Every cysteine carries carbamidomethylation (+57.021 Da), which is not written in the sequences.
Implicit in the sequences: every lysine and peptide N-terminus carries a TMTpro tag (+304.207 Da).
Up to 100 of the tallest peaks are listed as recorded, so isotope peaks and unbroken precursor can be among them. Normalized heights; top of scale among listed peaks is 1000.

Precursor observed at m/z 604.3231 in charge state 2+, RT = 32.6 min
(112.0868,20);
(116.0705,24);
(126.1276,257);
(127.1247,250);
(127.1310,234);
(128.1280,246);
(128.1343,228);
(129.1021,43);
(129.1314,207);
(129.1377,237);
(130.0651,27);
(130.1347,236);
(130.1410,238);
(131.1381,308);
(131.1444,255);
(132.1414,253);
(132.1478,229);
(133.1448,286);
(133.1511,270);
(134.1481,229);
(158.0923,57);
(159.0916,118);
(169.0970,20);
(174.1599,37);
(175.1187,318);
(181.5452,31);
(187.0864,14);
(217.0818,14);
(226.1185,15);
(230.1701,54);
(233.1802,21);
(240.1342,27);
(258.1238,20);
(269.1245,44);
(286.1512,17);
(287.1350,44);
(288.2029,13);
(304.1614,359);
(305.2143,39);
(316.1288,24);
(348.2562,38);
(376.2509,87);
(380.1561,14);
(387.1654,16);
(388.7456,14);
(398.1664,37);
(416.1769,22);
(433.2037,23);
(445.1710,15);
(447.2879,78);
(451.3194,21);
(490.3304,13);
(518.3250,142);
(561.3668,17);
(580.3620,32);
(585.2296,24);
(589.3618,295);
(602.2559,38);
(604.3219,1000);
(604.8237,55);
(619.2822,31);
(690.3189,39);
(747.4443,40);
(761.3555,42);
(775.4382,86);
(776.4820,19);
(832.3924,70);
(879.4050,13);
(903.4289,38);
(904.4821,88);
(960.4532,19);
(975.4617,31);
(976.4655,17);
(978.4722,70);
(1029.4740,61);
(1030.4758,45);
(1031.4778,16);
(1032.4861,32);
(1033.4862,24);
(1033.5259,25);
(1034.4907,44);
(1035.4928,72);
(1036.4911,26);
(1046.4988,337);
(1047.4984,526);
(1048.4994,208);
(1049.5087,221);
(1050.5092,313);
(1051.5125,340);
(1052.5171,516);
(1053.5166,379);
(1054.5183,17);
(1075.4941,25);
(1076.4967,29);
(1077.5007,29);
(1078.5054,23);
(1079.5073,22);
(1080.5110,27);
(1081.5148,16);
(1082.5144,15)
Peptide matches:
- AAAAWEER (99%)
Modified residues: only the fixed ones | Monoisotopic mass: 1206.6318 Da | Error: -0.1 ppm | Matched intensity: 63% | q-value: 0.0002 | Protein match: Spectrin beta chain (Sptbn4, Q8VIE5) | Species: Mus musculus
Fragment annotation:
ion	m/z
imm(R-NH3)	112.0868
reporter ion	126.1276
reporter ion	127.1247
reporter ion	127.1310
reporter ion	128.1280
reporter ion	128.1343
reporter ion	129.1314
reporter ion	129.1377
reporter ion	130.1347
reporter ion	130.1410
reporter ion	131.1381
reporter ion	131.1444
reporter ion	132.1414
reporter ion	132.1478
reporter ion	133.1448
reporter ion	133.1511
reporter ion	134.1481
y1-NH3+	158.0923
imm(W)	159.0916
y1+	175.1187
y2-H2O+	286.1512
y2-NH3+	287.1350
y2+	304.1614
whole tag	305.2143
a1+	348.2562
b1+	376.2509
AWE internal	387.1654
y3-NH3+	416.1769
y3+	433.2037
WEE internal	445.1710
b2+	447.2879
a3+	490.3304
b3+	518.3250
a4+	561.3668
b4+	589.3618
y4-NH3+	602.2559
precursor++	604.3219
precursor++ 13C	604.8237
y4+	619.2822
y5+	690.3189
a5+	747.4443
y6+	761.3555
b5+	775.4382
y7+	832.3924
b6+	904.4821
b7+	1033.5259

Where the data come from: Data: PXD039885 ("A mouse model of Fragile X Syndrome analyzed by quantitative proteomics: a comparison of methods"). Sample organism: Mus musculus. Experimental condition: material: cerebellum; tmt mix: wild type and Fmr1 knockout. The proteins underwent trypsin digestion. Fragmentation was carried out by HCD, with Orbitrap Eclipse as the instrument.